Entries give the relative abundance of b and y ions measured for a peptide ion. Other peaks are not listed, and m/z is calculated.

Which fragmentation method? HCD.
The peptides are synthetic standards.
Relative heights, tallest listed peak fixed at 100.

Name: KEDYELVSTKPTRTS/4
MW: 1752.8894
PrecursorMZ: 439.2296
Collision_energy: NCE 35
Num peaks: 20
106.050 24 y1
207.098 1 y2
258.145 5 b2
281.153 4 y5^2
293.163 1 y8^3
345.201 16 y6^2
363.199 2 y3
373.172 8 b3
395.725 6 y7^2
439.241 84 y8^2
464.246 4 y4
488.775 31 y9^2
536.235 12 b4
545.317 9 y10^2
561.299 100 y5
665.278 16 b5
689.394 10 y6
778.362 7 b6
790.442 5 y7
877.474 6 y8

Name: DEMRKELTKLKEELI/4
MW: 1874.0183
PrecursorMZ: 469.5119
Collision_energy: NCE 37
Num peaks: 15
132.102 100 y1
245.077 36 b2
395.182 13 b6^2
451.724 12 b7^2
544.287 26 b13^3
566.295 14 b9^2
581.982 16 b14^3
622.837 13 b10^2
631.366 7 y5
660.313 8 b5
751.406 9 b12^2
789.356 16 b6
815.927 17 b13^2
902.440 9 b7
1244.667 6 b10

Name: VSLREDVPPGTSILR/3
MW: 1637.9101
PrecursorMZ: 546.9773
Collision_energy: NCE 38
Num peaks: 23
175.119 8 y1
187.108 2 b2
288.203 2 y2
295.187 1 y5^2
350.685 2 b6^2
372.224 14 y7^2
400.219 1 b7^2
401.287 2 y3
420.751 22 y8^2
448.745 1 b8^2
488.319 5 y4
585.336 2 b5
589.367 5 y5
646.388 20 y6
670.370 1 y12^2
700.362 100 b6
726.912 1 y13^2
743.441 68 y7
770.428 3 y14^2
799.431 32 b7
840.494 7 y8
896.484 1 b8
939.562 1 y9

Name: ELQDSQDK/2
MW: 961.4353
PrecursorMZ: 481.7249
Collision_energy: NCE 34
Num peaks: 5
147.113 57 y1
262.140 51 y2
477.230 71 y4
592.257 100 y5
720.316 42 y6

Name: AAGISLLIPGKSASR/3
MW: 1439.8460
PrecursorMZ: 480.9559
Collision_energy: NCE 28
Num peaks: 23
143.081 18 b2
175.119 1 y1
200.103 14 b3
303.172 1 y6^2
313.187 3 b4
351.698 33 y7^2
400.219 2 b5
408.240 11 y8^2
420.220 3 y4
464.782 6 y9^2
513.303 1 b6
521.324 8 y10^2
564.840 52 y11^2
605.337 4 y6
621.382 5 y12^2
626.387 1 b7
649.893 42 y13^2
685.412 7 y14^2
702.389 100 y7
815.473 15 y8
928.557 9 y9
1041.641 1 y10
1128.674 1 y11

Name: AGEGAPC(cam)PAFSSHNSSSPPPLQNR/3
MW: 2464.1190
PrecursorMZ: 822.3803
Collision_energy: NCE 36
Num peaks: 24
129.066 15 b2
175.119 8 y1
289.162 4 y2
315.130 18 b4
362.709 7 y6^2
386.167 5 b5
411.235 11 y7^2
417.220 6 y3
627.357 20 y5
667.334 6 y12^2
724.410 28 y6
821.463 100 y7
863.419 4 y16^2
908.495 25 y8
911.945 55 y17^2
991.961 7 y18^2
995.527 23 y9
1040.487 26 y19^2
1082.559 32 y10
1196.602 37 y11
1333.661 6 y12
1420.693 15 y13
1507.725 12 y14
1822.883 6 y17